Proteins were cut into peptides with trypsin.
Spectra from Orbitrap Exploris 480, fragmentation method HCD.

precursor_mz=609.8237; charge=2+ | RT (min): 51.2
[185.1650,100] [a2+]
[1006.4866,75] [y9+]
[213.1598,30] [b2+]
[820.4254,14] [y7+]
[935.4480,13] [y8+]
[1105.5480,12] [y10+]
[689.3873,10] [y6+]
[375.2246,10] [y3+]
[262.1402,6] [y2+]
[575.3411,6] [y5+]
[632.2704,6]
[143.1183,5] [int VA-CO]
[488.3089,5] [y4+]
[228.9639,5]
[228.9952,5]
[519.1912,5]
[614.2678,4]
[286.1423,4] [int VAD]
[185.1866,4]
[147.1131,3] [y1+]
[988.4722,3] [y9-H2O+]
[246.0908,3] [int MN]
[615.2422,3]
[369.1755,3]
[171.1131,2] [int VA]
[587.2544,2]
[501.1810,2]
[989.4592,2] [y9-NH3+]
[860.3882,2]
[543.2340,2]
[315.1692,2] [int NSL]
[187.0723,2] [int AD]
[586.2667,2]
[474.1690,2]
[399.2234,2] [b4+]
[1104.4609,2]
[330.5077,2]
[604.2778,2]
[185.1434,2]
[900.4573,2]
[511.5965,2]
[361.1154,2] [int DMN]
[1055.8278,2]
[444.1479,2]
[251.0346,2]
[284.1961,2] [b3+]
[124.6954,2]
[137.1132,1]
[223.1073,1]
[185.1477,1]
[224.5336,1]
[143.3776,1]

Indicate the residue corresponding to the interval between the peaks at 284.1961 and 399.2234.
Gap of 115.0273 observed, consistent with residue mass 115.0269 for aspartate (D).

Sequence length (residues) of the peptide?
11 residues in total.

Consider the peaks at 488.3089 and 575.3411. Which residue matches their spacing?
The residue mass of serine (S) is 87.0320, which matches the gap of 87.0322.

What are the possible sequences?
IVADMNSLLDK (confidence 0.99)

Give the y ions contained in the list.
y1, y2, y3, y4, y5, y6, y7, y8, y9 and y10.

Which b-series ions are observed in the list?
b2, b3 and b4.

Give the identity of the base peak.
At m/z 185.1650: a2+, corresponding to the first 2 residues (IV), charge 1+, minus CO.